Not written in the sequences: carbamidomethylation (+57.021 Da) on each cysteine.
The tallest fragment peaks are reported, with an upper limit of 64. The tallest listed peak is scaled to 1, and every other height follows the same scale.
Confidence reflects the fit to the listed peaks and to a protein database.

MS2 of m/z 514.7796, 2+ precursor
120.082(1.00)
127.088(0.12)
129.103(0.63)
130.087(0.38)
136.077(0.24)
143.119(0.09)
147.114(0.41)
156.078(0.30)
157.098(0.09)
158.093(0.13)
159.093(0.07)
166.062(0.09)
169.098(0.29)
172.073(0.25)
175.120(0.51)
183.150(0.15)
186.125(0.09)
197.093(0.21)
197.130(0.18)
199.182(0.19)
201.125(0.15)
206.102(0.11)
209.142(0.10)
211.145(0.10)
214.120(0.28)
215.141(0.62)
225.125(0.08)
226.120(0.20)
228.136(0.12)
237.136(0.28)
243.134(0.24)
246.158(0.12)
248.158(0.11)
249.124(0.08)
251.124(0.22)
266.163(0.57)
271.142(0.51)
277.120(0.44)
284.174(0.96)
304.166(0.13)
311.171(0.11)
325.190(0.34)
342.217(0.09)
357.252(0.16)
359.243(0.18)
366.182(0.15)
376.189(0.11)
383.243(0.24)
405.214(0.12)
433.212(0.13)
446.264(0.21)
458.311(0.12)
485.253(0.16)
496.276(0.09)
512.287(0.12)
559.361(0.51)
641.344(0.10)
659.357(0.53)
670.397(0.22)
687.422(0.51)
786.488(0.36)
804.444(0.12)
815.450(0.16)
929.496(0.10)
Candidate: VNGVFEVHK - 0.99
Chemical formula: C47H73N13O13
Calculated mass: 1027.5451 Da
Mass error: -0.4 ppm
Share of listed intensity explained: 43%
Backbone bonds with an ion: 8 of 8
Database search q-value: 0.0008
Protein: Gamma-interferon-inducible protein 16 (IFI16, Q16666)
Location: 687-695
Organism: Homo sapiens
Cleavage: one end was not made by the enzyme
Peak annotations:
120.082(1.00) imm. F
127.088(0.12) n/a
129.103(0.63) y1-H2O
130.087(0.38) y1-NH3
136.077(0.24) n/a
143.119(0.09) n/a
147.114(0.41) y1
156.078(0.30) n/a
157.098(0.09) n/a
158.093(0.13) n/a
159.093(0.07) n/a
166.062(0.09) n/a
169.098(0.29) n/a
172.073(0.25) n/a
175.120(0.51) n/a
183.150(0.15) n/a
186.125(0.09) a2
197.093(0.21) b2-NH3
197.130(0.18) n/a
199.182(0.19) n/a
201.125(0.15) n/a
206.102(0.11) n/a
209.142(0.10) n/a
211.145(0.10) n/a
214.120(0.28) b2
215.141(0.62) n/a
225.125(0.08) n/a
226.120(0.20) n/a
228.136(0.12) n/a
237.136(0.28) n/a
243.134(0.24) n/a
246.158(0.12) n/a
248.158(0.11) n/a
249.124(0.08) n/a
251.124(0.22) n/a
266.163(0.57) y2-H2O
271.142(0.51) b3
277.120(0.44) n/a
284.174(0.96) y2
304.166(0.13) int(GVF)
311.171(0.11) n/a
325.190(0.34) n/a
342.217(0.09) n/a
357.252(0.16) n/a
359.243(0.18) n/a
366.182(0.15) int(EVH)
376.189(0.11) int(VFE)
383.243(0.24) y3
405.214(0.12) n/a
433.212(0.13) b8-NH3 2+
446.264(0.21) n/a
458.311(0.12) n/a
485.253(0.16) n/a
496.276(0.09) n/a
512.287(0.12) y4
559.361(0.51) n/a
641.344(0.10) y5-H2O
659.357(0.53) y5
670.397(0.22) n/a
687.422(0.51) n/a
786.488(0.36) n/a
804.444(0.12) n/a
815.450(0.16) y7
929.496(0.10) y8

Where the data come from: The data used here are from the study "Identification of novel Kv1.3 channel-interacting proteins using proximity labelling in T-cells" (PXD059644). The sample under study is from Homo sapiens. Cells labelled with 200 µM biotin for 1 h, lysed in 8 M urea; streptavidin affinity purification or bulk lysate; trypsin/LysC digestion, HLB desalting; Evosep LC (30 samples/day), Q Exactive Plus, label-free DDA. Sample details: strain: Jurkat clone E6-1; material: cells; medium: RPMI-1640 with 10% FBS. Digest: trypsin. Fragment peaks have been charge-reduced to 1+ wherever their charge could be determined.